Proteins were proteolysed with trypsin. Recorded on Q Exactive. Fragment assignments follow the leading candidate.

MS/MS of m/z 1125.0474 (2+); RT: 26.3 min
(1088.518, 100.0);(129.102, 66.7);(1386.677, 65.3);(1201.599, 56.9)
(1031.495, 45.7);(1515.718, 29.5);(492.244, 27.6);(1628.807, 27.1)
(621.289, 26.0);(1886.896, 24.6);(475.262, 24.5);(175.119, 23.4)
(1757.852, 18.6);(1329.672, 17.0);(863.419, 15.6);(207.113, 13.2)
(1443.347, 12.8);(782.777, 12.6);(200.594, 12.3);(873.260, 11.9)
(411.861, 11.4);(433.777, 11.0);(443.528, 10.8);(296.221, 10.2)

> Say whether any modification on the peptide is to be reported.
Modifications to report: none.

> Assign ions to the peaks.
y1+ +R: 175.119
y4+ +TQA: 475.262
y9+: 1031.495
y10+ +G: 1088.518
y11+ +L: 1201.599
y12+ +Q: 1329.672
y13+ +G: 1386.677
y14+ +E: 1515.718
y15+ +L: 1628.807
y16+ +E: 1757.852
y17+ +E: 1886.896
b4+: 492.244
b5+ +E: 621.289
b7+ +LE: 863.419
a2+: 207.113

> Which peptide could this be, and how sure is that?
AYKEELEGQLGPMAQETQAR
Probability: 99%
Alternative assignments: nothing close

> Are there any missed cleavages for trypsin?
No cut occurred after K3, so the count is 1.

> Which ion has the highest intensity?
The signal at m/z 1088.518 corresponds to y10+, namely the last 10 residues (GPMAQETQAR), charge 1+.